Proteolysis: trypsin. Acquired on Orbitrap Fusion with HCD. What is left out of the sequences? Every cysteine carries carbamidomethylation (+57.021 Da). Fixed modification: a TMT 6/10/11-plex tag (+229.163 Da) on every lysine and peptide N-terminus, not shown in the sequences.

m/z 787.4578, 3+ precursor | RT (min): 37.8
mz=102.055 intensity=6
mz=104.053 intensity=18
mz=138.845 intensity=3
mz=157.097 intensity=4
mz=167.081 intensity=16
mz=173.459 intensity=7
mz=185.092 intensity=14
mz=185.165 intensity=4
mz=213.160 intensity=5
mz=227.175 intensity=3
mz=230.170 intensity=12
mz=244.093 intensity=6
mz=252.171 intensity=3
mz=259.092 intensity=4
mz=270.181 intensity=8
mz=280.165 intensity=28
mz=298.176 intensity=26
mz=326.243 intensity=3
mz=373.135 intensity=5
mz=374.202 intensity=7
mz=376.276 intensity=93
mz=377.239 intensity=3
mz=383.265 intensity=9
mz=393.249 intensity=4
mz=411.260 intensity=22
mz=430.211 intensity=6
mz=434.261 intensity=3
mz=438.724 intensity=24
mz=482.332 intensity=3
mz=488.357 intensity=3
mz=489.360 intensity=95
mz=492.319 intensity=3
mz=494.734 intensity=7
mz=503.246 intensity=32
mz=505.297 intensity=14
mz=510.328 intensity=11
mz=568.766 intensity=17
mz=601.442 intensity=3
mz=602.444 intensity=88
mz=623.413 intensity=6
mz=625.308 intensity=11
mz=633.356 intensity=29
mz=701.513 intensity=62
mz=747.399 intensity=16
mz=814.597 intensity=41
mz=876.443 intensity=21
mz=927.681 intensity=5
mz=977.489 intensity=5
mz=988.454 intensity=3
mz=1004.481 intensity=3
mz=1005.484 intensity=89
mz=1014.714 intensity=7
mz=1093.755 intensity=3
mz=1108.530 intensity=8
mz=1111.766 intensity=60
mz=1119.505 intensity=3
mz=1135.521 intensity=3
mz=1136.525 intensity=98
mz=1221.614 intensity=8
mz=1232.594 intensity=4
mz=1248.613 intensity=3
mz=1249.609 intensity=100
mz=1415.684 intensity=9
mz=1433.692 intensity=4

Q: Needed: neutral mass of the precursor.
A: Computed: 2359.352 Da. Method: (m/z − 1.00728) × 3.

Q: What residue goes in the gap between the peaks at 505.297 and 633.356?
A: Spacing 128.059 -> glutamine (Q), residue mass 128.059.

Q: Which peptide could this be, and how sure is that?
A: FGAQNEEMLPSILVLLK - 99%

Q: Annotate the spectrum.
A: E immonium = 102.055, M immonium = 104.053, internal PS-28 = 157.097, internal PS-18 = 167.081, internal PS = 185.092, internal LV-28 = 185.165, internal LV = 213.160, internal IL = 227.175, intact tag = 230.170, internal NE = 244.093, internal EE = 259.092, internal LPS-18 = 280.165, internal LPS = 298.176, internal ILV = 326.243, internal NEE = 373.135, y1 = 376.276, b1 = 377.239, internal LPSI = 411.260, b2 = 434.261, y2 = 489.360, b3 = 505.297, internal PSILV = 510.328, y3 = 602.444, internal PSILVL = 623.413, b4 = 633.356, y4 = 701.513, b5 = 747.399, y5 = 814.597, b6 = 876.443, y6 = 927.681, a7 = 977.489, b7-17 = 988.454, b7 = 1005.484, y7 = 1014.714, y8-18 = 1093.755, a8 = 1108.530, y8 = 1111.766, b8-17 = 1119.505, b8 = 1136.525, a9 = 1221.614, b9-17 = 1232.594, b9 = 1249.609, b11-18 = 1415.684, b11 = 1433.692

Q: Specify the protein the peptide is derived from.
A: Coatomer subunit gamma-1 (COPG1, Q9Y678), residues 498 to 514.

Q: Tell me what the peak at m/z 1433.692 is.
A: For m/z 1433.692, the assignment is b11: the first 11 residues (FGAQNEEMLPS), charge 1+.